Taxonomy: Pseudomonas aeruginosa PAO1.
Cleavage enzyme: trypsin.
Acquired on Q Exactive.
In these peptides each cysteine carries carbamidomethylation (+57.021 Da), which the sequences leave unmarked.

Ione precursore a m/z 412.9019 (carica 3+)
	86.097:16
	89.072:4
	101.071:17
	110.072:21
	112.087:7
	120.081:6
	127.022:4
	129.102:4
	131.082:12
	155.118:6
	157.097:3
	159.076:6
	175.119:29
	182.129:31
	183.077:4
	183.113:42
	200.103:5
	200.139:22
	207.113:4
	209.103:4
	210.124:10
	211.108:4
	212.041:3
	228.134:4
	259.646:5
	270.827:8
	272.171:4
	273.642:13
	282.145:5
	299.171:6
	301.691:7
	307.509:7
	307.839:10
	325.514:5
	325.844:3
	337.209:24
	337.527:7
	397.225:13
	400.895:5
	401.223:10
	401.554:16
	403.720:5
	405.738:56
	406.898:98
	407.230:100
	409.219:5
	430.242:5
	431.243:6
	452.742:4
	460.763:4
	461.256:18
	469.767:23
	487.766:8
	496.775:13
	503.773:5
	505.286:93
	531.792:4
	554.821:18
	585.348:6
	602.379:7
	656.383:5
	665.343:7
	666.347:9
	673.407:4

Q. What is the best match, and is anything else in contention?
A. QVAQHASALRR
Confidence: 99%
Other contenders: none found

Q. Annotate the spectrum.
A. 175.12 (y1); 602.38 (y5); 301.69 (y5++); 673.41 (y6); 337.21 (y6++); 405.74 (y7++); 469.77 (y8++); 505.29 (y9++); 554.82 (y10++); 228.13 (b2); 299.17 (b3); 531.79 (b10++); 585.35 (y5-NH3); 656.38 (y6-NH3); 397.23 (y7-NH3++); 460.76 (y8-H2O++); 461.26 (y8-NH3++); 496.78 (y9-NH3++); 210.12 (b2-H2O); 211.11 (b2-NH3); 282.15 (b3-NH3); 409.22 (b4-H2O); 273.64 (b5-H2O++); 101.07 (a1); 200.14 (a2); 406.90 (precursor-H2O+++); 407.23 (precursor-NH3+++); 131.08 (int AS-CO); 159.08 (int AS); 200.10 (int AQ); 209.10 (int HA); 86.10 (Imm-L/I); 110.07 (Imm-H); 112.09 (Imm-R-NH3)

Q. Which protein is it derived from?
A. Pyochelin synthetase PchF (pchF, Q9HWG4), residues 544 to 554.

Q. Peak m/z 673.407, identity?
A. The peak at m/z 673.407 comes from y6, that is, the last 6 residues (ASALRR), charge 1+.